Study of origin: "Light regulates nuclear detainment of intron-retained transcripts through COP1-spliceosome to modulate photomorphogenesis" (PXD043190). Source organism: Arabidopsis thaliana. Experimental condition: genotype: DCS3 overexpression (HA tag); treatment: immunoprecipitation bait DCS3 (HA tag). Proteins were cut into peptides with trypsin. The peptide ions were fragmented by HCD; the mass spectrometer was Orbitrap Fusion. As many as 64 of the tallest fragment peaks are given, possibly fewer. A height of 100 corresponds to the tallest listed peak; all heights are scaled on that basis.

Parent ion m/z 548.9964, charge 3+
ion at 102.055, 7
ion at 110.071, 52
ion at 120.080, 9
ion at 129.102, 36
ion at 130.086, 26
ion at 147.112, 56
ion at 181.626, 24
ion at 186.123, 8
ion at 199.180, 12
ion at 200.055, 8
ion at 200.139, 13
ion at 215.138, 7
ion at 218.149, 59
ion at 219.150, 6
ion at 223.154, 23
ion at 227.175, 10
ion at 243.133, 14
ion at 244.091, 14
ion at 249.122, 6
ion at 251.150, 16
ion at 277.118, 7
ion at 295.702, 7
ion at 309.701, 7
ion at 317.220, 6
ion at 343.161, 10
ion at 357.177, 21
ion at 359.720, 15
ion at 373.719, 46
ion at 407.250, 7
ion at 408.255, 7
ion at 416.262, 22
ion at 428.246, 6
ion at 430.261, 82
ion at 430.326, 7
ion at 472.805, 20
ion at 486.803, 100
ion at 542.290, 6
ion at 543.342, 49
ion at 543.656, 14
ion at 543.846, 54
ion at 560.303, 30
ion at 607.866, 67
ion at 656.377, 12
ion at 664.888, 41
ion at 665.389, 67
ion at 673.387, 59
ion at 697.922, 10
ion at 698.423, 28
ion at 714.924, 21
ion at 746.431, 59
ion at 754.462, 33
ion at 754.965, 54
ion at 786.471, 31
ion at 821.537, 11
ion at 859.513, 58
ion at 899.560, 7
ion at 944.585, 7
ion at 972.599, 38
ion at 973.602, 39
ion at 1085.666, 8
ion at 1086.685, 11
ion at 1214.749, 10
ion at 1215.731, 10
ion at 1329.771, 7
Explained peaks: 147.112 is y(1), 218.149 is y(2), 317.220 is y(3), 560.303 is y(5), 673.387 is y(6), 786.471 is y(7), 899.560 is y(8), 697.922 is y(12)²⁺, 754.462 is y(13)²⁺, 251.150 is b(2), 407.250 is b(3), 746.431 is b(6), 373.719 is b(6)²⁺, 859.513 is b(7), 430.261 is b(7)²⁺, 972.599 is b(8), 486.803 is b(8)²⁺, 543.342 is b(9)²⁺, 607.866 is b(10)²⁺, 664.888 is b(11)²⁺, 129.102 is y(1)-H2O, 130.086 is y(1)-NH3, 200.139 is y(2)-H2O, 542.290 is y(5)-H2O, 656.377 is b(11)-NH3²⁺, 223.154 is a(2), 199.180 is internal-LL-CO, 215.138 is internal-LE-CO, 227.175 is internal-LL, 243.133 is internal-LE, 244.091 is internal-EN, 343.161 is internal-ENV, 357.177 is internal-LEN, 102.055 is imm. E, 110.071 is imm. H, 219.150 is y(2)+i, 543.846 is b(9)²⁺+i, 665.389 is b(11)²⁺+i, 754.965 is y(13)²⁺+i, 973.602 is b(8)+i
Leading candidate: HIRPLELLLENVAK
Estimated probability: 99%
Lower-ranked matches: n/a
Explained intensity: 83% | Backbone bonds with an ion: 11 of 13 | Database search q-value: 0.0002 | Measured neutral mass: 1643.967 Da | Residues the ladder does not order: P4-E6